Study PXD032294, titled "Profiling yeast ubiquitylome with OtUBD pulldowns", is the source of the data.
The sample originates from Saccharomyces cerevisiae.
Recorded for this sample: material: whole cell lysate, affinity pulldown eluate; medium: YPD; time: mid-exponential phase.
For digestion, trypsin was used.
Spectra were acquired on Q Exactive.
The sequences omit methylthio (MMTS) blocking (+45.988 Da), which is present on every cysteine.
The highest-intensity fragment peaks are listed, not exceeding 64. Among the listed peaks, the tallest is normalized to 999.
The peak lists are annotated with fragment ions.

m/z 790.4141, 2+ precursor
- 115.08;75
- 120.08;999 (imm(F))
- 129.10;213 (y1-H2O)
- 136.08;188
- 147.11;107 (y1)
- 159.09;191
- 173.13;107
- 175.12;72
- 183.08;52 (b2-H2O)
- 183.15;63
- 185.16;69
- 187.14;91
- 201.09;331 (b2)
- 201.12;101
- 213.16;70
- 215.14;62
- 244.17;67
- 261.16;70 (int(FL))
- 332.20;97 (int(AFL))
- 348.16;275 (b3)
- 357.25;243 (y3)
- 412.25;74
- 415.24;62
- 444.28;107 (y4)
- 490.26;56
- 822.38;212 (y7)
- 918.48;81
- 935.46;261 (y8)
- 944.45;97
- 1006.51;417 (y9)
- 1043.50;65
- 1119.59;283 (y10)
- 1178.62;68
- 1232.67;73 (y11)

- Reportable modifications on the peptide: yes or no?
  No reportable modification.

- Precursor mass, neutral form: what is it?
  Subtract 1.00728 from the m/z and multiply the result by 2: 1578.814 Da.

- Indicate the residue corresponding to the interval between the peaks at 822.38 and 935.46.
  With a residue mass of 113.08, leucine or isoleucine (L/I) matches the gap of 113.08.

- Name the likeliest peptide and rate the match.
  EAFLLALCQTSPLK
Certainty: secure

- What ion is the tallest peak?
  What appears at m/z 120.08 is imm(F), namely the immonium ion of phenylalanine.

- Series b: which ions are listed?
  b2 and b3.

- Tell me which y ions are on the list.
  y1, y3, y4, y7, y8, y9, y10 and y11.